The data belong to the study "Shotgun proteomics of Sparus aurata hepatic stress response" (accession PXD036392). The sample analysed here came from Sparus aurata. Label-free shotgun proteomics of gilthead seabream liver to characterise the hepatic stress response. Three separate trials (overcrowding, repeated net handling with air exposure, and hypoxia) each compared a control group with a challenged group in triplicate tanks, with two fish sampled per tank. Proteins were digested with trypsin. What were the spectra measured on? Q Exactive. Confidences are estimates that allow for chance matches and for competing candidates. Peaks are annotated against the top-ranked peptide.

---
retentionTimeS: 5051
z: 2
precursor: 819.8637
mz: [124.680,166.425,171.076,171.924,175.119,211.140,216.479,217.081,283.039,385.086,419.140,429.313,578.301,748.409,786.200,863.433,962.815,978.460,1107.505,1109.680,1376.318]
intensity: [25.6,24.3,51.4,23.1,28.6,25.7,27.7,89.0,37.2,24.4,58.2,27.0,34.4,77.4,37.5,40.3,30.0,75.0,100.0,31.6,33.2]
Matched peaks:
mz,ion
175.119,y(1) +R
578.301,y(5)
748.409,y(7) +GL
863.433,y(8) +D
978.460,y(9) +D
1107.505,y(10) +E
217.081,b(2) +TD
419.140,b(4) +SD
Likeliest peptide: TDSDIEDDGLAANFR [confident, 99%]
Modified residues: none | Precursor error: -2.5 ppm | Intensity explained: 56% | Cleavages seen: 8 of 14 | Residues whose order the peaks leave open: T1-D2, S3-D4, G9-L10, A11-F14